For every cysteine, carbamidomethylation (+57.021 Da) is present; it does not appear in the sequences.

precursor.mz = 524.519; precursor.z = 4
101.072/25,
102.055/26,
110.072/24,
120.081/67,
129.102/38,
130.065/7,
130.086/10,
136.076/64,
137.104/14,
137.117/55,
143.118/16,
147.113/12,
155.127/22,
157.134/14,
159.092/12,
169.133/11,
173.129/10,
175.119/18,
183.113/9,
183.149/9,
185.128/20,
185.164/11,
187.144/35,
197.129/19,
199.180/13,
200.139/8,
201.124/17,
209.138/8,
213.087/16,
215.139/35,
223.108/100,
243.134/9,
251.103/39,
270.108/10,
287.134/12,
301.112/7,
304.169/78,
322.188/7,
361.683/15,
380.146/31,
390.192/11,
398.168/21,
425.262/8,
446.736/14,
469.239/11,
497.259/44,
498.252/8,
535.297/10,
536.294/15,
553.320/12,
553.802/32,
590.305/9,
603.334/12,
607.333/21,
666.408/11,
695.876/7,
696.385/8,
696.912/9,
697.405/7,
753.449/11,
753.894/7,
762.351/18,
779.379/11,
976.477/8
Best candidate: SYELPDGQVITIGN[Deamidated]ERFR, probability 99%
Modified residues: deamidation on N14
Elemental formula: C92H143N25O31
Cleavages seen: 12 of 17
Labelled peaks: Imm-Q (101.072); Imm-E (102.055); Imm-F (120.081); Imm-Y (136.076); y1 (175.119); internal IT-28 (187.144); internal IT-18 (197.129); internal PD (213.087); internal IT (215.139); a2 (223.108); internal EL (243.134); b2 (251.103); internal PDG (270.108); internal DGQ (301.112); y4(2+) (304.169); y2 (322.188); y5(2+) (361.683); b3 (380.146); y6(2+) (390.192); internal PDGQ (398.168); y7(2+) (446.736); y8(2+) (497.259); y9(2+) (553.802); y4-17 (590.305); y10(2+) (603.334); y4 (607.333); y12(2+) (695.876); y6-17 (762.351); y6 (779.379); y8-17 (976.477)

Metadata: Organism(s): Homo sapiens. The sample: material: breast tumour tissue (FFPE) spiked with super-SILAC mix. Proteolysis was carried out with trypsin. Fragmentation type: HCD.